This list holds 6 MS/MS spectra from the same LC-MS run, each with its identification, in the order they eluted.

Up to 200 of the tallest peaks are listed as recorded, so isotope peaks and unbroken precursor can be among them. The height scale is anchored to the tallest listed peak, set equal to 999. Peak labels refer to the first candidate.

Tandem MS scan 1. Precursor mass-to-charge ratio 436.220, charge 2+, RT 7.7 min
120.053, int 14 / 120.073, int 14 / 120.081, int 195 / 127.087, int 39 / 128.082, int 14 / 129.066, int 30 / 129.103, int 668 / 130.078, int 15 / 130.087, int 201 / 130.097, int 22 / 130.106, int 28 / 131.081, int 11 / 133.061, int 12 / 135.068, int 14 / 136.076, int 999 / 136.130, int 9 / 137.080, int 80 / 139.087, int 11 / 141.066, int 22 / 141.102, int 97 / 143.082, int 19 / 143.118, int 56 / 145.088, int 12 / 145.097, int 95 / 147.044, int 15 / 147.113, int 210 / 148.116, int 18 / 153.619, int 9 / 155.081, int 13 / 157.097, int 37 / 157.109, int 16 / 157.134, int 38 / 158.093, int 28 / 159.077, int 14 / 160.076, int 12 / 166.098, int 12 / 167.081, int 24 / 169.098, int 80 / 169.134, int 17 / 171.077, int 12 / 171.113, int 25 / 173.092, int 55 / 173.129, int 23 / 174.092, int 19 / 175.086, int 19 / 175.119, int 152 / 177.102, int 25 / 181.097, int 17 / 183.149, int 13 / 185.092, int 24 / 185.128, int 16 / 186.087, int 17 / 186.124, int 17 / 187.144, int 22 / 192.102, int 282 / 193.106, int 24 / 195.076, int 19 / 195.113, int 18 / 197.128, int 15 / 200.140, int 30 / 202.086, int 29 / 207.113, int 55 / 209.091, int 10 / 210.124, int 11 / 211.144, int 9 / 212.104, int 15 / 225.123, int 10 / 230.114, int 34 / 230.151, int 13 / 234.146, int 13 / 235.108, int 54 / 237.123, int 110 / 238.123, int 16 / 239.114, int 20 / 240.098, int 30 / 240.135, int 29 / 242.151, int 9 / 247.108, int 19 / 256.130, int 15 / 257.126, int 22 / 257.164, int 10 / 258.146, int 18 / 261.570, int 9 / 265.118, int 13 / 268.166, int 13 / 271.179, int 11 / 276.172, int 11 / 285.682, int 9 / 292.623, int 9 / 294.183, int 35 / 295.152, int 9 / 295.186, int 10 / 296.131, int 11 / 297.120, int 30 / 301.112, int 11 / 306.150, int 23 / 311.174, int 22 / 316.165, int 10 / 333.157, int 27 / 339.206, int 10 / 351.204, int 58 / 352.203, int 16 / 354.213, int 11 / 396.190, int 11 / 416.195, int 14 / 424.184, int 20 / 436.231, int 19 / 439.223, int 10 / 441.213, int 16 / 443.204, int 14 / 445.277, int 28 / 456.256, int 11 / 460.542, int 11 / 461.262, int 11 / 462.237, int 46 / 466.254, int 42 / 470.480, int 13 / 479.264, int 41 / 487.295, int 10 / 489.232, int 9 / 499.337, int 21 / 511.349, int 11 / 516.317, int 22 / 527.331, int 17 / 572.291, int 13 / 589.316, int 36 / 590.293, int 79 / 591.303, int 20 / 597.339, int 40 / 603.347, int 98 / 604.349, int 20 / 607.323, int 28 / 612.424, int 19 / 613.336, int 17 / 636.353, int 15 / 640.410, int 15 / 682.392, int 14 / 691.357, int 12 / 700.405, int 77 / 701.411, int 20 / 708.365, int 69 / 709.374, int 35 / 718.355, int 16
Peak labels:
y1: 147.11
y2: 294.18
y3: 351.20
y4: 479.26
y4^2+: 240.14
y5: 607.32
y6: 708.37
b2: 265.12
y1-H2O: 129.10
y1-NH3: 130.09
y2-H2O: 276.17
y4-NH3: 462.24
y5-NH3: 590.29
b2-H2O: 247.11
a2: 237.12
int QGF: 333.16
immonium F: 120.08
immonium Y: 136.08
immonium Y M+1: 137.08
y1 M+1: 148.12
y2 M+1: 295.19
y6 M+1: 709.37
Peptide: YTQQGFK - confident

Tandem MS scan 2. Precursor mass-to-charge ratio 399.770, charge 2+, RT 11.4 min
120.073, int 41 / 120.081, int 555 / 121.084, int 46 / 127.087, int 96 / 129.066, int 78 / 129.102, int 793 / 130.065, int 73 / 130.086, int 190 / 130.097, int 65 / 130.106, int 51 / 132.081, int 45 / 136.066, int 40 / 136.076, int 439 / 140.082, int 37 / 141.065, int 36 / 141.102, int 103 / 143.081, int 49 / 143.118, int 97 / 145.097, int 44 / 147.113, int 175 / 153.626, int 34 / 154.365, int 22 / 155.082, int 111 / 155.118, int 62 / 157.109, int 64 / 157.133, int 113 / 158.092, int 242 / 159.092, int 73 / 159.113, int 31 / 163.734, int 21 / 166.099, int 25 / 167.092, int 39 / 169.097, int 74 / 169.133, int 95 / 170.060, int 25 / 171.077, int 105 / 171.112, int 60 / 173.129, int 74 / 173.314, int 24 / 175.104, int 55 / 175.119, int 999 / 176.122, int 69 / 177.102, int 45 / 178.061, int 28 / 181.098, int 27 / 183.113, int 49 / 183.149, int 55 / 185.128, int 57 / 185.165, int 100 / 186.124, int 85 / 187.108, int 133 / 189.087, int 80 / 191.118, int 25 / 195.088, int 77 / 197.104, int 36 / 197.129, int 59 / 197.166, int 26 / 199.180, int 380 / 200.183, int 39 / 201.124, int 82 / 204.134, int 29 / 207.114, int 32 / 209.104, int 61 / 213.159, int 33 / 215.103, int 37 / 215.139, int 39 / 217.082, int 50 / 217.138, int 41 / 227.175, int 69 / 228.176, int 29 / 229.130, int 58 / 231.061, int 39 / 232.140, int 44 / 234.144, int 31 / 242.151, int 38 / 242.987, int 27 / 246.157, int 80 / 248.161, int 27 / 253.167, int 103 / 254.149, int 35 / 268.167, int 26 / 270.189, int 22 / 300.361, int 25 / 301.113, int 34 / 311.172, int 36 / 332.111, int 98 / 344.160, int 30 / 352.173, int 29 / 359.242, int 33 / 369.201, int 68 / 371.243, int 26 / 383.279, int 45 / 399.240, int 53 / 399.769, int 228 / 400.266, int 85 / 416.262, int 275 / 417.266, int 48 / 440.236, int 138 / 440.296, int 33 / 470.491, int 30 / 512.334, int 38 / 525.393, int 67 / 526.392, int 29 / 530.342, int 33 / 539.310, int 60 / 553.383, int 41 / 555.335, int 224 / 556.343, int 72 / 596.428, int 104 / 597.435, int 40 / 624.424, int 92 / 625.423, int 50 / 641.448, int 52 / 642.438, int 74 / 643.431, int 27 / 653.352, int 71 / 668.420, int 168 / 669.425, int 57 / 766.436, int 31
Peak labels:
y1: 175.12
y2: 246.16
y3: 359.24
y4: 416.26
b2: 227.18
b3: 383.28
b4: 440.30
b5: 553.38
b6: 624.42
y1-H2O: 157.11
y1-NH3: 158.09
y2-NH3: 229.13
y5-NH3: 555.34
y6-NH3: 668.42
a2: 199.18
a6: 596.43
p^2+: 399.77
int GLA: 242.15
y1 M+1: 176.12
a2 M+1: 200.18
y4 M+1: 417.27
y5-NH3 M+1: 556.34
a6 M+1: 597.44
b6 M+1: 625.42
y6-NH3 M+1: 669.43
Peptide: LLRGLAR - probable

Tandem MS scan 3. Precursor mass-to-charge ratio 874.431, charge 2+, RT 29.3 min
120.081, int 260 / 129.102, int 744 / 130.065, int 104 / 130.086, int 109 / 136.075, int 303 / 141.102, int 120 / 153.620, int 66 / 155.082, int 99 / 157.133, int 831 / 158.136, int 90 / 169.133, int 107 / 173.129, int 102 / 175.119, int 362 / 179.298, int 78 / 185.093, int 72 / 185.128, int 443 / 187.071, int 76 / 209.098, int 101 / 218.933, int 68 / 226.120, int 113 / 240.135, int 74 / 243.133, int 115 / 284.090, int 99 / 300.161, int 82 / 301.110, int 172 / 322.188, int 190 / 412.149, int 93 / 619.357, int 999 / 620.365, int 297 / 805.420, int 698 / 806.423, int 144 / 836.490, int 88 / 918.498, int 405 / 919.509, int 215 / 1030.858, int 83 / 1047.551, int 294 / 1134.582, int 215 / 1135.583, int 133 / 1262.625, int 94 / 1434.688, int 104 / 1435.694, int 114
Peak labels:
y1: 175.12
y2: 322.19
y5: 619.36
y7: 805.42
y8: 918.50
y9: 1047.55
y10: 1134.58
y11: 1262.63
y13: 1434.69
b2: 185.13
a2: 157.13
int PS: 185.09
int EG: 187.07
int LE: 243.13
immonium F: 120.08
a2 M+1: 158.14
y5 M+1: 620.37
y7 M+1: 806.42
y8 M+1: 919.51
y10 M+1: 1135.58
y13 M+1: 1435.69
Peptide: ALEGDQSEIGEPSIFR - confident

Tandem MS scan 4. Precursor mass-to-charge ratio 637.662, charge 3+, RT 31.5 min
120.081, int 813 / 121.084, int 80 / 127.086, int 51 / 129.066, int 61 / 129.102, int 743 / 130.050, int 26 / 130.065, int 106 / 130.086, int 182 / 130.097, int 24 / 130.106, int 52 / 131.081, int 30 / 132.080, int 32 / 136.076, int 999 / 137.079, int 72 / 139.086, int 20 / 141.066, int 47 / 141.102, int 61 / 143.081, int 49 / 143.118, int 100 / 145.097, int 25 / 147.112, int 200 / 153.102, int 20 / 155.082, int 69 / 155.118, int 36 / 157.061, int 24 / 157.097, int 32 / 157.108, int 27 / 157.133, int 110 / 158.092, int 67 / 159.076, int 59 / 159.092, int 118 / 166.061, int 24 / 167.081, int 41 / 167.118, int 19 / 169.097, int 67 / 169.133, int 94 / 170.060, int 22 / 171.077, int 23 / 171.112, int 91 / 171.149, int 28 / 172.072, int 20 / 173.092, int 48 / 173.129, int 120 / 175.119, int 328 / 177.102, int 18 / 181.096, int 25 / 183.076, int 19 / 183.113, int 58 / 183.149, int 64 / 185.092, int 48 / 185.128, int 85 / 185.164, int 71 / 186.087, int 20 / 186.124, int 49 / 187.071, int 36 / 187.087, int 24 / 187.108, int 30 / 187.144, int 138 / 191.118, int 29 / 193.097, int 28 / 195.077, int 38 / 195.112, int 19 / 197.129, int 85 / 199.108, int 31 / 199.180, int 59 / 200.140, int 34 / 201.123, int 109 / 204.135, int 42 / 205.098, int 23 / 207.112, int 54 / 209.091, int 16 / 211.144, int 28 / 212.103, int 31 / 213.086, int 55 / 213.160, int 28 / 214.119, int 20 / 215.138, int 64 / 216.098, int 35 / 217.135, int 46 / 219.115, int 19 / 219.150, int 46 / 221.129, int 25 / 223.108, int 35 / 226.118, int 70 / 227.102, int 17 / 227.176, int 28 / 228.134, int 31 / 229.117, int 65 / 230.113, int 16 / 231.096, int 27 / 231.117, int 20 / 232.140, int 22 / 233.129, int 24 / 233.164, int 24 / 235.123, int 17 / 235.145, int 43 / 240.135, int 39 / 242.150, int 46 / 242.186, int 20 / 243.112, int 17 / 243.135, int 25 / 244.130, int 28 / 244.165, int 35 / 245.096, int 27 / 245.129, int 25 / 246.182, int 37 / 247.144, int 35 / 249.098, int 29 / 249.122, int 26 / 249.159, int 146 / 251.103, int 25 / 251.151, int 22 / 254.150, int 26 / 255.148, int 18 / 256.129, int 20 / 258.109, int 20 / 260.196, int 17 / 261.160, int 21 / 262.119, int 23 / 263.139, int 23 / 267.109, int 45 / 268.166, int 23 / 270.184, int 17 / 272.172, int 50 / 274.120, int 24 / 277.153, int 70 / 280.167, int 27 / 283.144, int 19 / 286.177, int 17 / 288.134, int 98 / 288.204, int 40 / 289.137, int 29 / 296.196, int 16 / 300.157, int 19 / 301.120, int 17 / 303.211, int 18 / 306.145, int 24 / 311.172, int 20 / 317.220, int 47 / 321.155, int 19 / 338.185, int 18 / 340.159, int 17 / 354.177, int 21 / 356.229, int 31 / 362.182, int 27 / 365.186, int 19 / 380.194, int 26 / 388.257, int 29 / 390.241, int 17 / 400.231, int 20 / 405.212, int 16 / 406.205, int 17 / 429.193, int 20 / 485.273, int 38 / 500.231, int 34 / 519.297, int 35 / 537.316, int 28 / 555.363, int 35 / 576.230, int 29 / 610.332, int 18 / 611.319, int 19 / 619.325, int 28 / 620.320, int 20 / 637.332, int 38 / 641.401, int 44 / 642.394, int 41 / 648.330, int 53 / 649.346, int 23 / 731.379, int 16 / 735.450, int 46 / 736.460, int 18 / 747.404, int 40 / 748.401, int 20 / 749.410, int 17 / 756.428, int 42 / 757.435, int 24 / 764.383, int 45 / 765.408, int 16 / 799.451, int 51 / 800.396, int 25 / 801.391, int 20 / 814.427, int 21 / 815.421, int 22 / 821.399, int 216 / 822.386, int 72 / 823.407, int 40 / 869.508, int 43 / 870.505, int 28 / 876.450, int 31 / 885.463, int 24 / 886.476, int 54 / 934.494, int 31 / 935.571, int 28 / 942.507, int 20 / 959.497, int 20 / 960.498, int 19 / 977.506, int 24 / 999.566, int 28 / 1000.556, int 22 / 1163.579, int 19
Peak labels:
y1: 147.11
y2: 246.18
y3: 317.22
y4: 388.26
y5: 519.30
y7^2+: 354.18
y8: 764.38
y9: 821.40
y10: 934.49
b4: 356.23
b5: 485.27
b6: 648.33
b7: 747.40
b8: 876.45
b9: 977.51
y1-H2O: 129.10
y1-NH3: 130.09
b3-NH3: 226.12
b9-H2O: 959.50
int GGG: 172.07
int LGG: 228.13
int AAV: 242.15
int MAA: 274.12
immonium Y: 136.08
immonium Y M+1: 137.08
b7 M+1: 748.40
b7 M+2: 749.41
b9-H2O M+1: 960.50
Peptide: GGKLEYVETLGGGMMAAVK - confident

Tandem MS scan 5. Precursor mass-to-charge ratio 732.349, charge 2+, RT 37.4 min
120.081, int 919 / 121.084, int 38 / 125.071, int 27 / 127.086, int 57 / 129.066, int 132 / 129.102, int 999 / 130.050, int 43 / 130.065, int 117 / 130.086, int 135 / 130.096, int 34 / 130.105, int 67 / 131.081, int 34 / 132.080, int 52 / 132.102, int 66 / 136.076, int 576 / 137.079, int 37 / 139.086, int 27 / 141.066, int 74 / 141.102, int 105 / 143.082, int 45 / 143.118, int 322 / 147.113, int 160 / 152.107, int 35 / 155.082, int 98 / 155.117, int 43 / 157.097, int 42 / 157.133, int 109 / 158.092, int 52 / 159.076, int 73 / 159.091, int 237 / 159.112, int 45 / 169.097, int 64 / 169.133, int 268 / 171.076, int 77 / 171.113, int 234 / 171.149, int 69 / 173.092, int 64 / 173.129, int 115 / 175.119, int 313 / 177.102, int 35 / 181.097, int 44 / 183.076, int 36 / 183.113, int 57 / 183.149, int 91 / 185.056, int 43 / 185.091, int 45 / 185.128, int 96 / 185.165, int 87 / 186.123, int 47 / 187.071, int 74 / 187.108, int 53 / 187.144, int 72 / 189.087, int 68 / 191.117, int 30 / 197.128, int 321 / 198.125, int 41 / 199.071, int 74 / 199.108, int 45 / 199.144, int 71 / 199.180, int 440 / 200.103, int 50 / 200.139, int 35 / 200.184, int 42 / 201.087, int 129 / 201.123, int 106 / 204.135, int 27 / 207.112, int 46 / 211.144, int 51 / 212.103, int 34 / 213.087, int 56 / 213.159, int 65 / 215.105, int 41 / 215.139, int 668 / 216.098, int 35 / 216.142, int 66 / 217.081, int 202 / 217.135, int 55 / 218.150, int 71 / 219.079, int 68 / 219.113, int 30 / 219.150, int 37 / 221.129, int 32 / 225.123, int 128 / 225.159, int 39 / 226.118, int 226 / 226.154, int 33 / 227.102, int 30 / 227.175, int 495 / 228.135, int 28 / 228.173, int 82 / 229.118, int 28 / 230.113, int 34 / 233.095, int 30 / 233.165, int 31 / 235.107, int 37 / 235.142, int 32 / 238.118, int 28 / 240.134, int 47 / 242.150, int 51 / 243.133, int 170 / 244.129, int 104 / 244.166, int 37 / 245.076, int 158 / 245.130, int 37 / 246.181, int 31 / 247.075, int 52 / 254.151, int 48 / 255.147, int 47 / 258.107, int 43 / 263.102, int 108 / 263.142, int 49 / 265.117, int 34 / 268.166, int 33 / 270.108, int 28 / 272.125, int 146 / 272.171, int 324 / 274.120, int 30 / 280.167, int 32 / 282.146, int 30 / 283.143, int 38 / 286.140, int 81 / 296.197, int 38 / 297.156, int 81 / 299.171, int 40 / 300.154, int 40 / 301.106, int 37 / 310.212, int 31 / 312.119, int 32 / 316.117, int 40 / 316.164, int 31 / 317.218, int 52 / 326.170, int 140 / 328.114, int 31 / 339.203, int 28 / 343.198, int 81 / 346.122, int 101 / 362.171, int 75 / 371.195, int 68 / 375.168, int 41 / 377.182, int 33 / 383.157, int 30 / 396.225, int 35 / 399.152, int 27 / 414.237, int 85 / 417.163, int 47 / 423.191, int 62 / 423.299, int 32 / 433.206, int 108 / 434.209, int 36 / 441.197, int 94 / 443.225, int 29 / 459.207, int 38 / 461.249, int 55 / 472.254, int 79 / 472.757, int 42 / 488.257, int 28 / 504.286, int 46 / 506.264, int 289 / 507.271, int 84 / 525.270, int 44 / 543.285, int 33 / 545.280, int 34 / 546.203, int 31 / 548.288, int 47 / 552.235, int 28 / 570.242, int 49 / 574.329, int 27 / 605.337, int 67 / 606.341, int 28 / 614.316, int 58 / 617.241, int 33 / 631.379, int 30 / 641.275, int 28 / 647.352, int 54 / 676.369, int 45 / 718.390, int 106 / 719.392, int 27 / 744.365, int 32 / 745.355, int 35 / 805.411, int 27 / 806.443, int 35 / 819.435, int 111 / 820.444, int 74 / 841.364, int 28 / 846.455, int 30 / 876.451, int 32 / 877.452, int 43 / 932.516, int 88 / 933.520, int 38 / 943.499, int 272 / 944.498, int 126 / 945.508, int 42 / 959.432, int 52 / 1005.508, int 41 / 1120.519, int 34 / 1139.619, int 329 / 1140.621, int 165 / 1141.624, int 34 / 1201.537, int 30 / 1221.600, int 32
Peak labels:
y1: 132.10
y2: 263.14
y4: 506.26
y5: 605.34
y6: 676.37
y7: 805.41
y8: 876.45
y10: 1120.52
b2: 243.13
b4: 459.21
y2-H2O: 245.13
y4-H2O: 488.26
b2-H2O: 225.12
b3-H2O: 326.17
b4-H2O: 441.20
b5-H2O: 570.24
b6-H2O: 641.28
a2: 215.14
a2 M+1: 216.14
y4 M+1: 507.27
y5 M+1: 606.34
Peptide: ELTDEAEAVKDML - probable

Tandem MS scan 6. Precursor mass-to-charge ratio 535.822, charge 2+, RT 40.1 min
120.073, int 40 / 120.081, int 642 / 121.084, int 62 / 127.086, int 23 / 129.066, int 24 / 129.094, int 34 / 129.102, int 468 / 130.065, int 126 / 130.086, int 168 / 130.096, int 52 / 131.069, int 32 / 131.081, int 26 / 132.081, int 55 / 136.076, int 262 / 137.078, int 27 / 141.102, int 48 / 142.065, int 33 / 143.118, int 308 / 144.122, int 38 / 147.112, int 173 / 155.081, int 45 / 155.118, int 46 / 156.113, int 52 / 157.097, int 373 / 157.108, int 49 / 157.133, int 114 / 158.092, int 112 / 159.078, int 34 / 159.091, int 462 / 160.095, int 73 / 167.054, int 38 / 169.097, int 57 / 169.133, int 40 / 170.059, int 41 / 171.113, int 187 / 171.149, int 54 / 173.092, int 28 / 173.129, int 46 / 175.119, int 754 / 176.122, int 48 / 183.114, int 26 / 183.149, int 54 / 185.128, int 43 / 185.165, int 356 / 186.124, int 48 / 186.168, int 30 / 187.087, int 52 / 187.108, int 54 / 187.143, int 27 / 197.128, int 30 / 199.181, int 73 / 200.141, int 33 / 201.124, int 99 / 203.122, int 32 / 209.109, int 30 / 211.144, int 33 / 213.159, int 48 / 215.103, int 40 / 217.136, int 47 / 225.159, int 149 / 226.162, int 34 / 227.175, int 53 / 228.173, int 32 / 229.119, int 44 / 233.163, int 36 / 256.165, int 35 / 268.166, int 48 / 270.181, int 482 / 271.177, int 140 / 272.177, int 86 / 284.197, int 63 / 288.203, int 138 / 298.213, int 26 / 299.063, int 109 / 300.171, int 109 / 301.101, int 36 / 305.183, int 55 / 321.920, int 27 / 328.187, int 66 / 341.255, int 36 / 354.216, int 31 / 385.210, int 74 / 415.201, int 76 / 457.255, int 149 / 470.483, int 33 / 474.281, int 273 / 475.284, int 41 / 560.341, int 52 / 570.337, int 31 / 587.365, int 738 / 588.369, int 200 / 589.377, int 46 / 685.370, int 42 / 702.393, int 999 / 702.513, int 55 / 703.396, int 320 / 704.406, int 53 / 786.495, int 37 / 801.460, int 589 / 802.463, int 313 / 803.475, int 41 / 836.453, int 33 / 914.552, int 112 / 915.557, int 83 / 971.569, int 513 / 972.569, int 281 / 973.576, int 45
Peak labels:
y1: 175.12
y2: 288.20
y3: 474.28
y4: 587.37
y5: 702.39
y6: 801.46
y7: 914.55
y8: 971.57
b2: 157.10
b3: 270.18
y1-H2O: 157.11
y1-NH3: 158.09
y2-NH3: 271.18
y3-NH3: 457.26
y4-NH3: 570.34
y5-NH3: 685.37
a2: 129.10
int GI-CO: 143.12
int GI: 171.11
int IV-CO: 185.17
int VD-CO: 187.11
int DL-CO: 201.12
int IV: 213.16
int VD: 215.10
int DL: 229.12
int LW-CO: 272.18
int LW: 300.17
int IVD: 328.19
int GIVD: 385.21
immonium W: 159.09
int GI-CO M+1: 144.12
immonium W M+1: 160.10
y1 M+1: 176.12
int IV-CO M+1: 186.17
y3 M+1: 475.28
y4 M+1: 588.37
y4 M+2: 589.38
y5 M+1: 703.40
y6 M+1: 802.46
y7 M+1: 915.56
y8 M+1: 972.57
y8 M+2: 973.58
Peptide: VGIVDLWLR - confident

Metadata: An enrichment culture of polyphosphate accumulating organisms (dominated by Ca. Accumulibacter and Dechloromonas) was grown in an anaerobic-aerobic sequencing batch reactor simulating enhanced biological phosphate removal. The carbon source was switched to uniformly 13C-labelled acetate for 32 cycles (8 days), and biomass was sampled at the end of aerobic phases to follow 13C incorporation into extracellular polymeric substance proteins and estimate protein turnover. Freeze-dried biomass EPS extracted in 0.1 M NaOH at 80 °C, dialysed; bead beating in B-PER/TEAB, acetone precipitation, DTT/IAA, trypsin, Oasis HLB cleanup; label-free DDA shotgun proteomics on EASY nLC 1200 with Q Exactive Plus. Conditions of this sample: organism: polyphosphate accumulating organism enrichment (Ca. Accumulibacter, Dechloromonas); material: extracellular polymeric substances of enrichment biomass; treatment: 13C-acetate labelling; medium: mineral medium with acetate and yeast extract; setting: anaerobic-aerobic sequencing batch reactor, end of aerobic phase; extract: alkaline EPS extraction (0.1 M NaOH, 80 °C). enzyme=trypsin. Note that fragmentation was by HCD.